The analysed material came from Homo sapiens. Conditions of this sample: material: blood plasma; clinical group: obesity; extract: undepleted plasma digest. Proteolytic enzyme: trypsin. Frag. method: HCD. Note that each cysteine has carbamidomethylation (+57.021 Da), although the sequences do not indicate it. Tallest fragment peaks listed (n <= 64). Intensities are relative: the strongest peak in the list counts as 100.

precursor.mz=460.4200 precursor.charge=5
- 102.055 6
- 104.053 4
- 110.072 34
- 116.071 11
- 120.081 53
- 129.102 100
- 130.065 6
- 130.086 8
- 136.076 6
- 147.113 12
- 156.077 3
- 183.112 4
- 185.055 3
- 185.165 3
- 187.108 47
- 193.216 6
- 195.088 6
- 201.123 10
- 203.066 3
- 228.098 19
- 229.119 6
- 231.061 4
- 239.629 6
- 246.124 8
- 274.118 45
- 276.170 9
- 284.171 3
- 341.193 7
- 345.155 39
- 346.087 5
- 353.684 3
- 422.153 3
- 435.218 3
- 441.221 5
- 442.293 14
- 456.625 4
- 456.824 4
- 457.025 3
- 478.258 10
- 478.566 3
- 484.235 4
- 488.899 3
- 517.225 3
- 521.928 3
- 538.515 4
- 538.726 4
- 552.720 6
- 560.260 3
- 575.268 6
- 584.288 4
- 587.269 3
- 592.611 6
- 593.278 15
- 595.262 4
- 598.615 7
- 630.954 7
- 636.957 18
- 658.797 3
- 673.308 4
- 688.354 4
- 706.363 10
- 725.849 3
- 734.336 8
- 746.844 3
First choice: FKLDDDLEHQGGHVLDHGHK at M+1 (high); alternatively FKLDDDLEHQ(deam)GGHVLDHGHK (very low)
Mods: none | Taxon: Homo sapiens
What each peak is, assuming the first: 102.055 Imm-E, 110.072 Imm-H, 120.081 Imm-F, 129.102 y1-18, 130.086 y1-17, 147.113 y1, 239.629 y4^2+, 276.170 b2, 284.171 y2, 341.193 y3, 346.087 int(DDD), 353.684 y6^2+, 441.221 y12^3+, 456.625 precursor-18^5+, 456.824 precursor-17^5+, 457.025 precursor-17^5+ 13C, 484.235 y13^3+, 521.928 y14^3+, 575.268 y5-18, 584.288 y11-17^2+, 593.278 y5, 598.615 y16^3+, 636.957 y17^3+, 688.354 y6-18, 706.363 y6, 725.849 y13^2+, 734.336 b6, 746.844 b13^2+